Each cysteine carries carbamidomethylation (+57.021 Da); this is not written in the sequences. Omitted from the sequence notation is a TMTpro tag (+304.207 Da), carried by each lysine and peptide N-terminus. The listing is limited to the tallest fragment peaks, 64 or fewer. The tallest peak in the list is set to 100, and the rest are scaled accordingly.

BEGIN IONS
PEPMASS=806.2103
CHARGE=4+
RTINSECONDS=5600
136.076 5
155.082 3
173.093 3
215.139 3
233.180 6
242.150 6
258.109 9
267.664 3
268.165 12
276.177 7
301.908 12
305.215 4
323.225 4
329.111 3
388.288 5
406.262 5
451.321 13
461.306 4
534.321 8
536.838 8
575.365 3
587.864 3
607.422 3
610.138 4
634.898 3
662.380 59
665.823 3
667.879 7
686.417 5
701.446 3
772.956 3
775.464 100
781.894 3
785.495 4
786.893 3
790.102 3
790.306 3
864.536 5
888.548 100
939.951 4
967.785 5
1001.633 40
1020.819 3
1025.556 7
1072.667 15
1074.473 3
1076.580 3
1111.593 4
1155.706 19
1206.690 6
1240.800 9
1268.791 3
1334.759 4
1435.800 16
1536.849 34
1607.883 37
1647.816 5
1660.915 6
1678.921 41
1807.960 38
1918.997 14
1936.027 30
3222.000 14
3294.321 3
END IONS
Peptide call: TQQLLLATLQEAATTQENVAWRK - secure, 99%
Modifications: only the fixed ones; Theoretical neutral mass: 3220.8065 Da; Mass error: +1.7 ppm; Matched intensity: 79%; Stretches of unproven order: T8-L9, E17-V19, A20-W21
Explained peaks:
155.082  int AT-H2O
173.093  int AT
215.139  int TL
242.150  int QL
258.109  int QE
305.215  whole tag
406.262  b1
451.321  y1
534.321  b2
607.422  y2
662.380  b3
667.879  y8++
775.464  b4
864.536  y4
888.548  b5
1001.633  b6
1072.667  b7
1155.706  b8-H2O
1206.690  y7
1268.791  b9-H2O
1334.759  y8
1435.800  y9
1536.849  y10
1607.883  y11
1660.915  y12-H2O
1678.921  y12
1807.960  y13
1918.997  y14-NH3
1936.027  y14

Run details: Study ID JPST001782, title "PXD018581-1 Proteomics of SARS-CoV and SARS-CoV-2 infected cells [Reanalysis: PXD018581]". Samples were multiplexed with TMT labelling, so each run holds several conditions. H1299 cells infected with SARS-CoV or SARS-CoV-2 or uninfected; TMT-labelled proteome and phosphopeptide-enriched samples analysed on a Q Exactive HF-X; reanalysed with MaxQuant. The sample: organism: Homo sapiens; strain: H1299; material: cells. Protein cleavage by trypsin. Spectrometer: Q Exactive HF-X.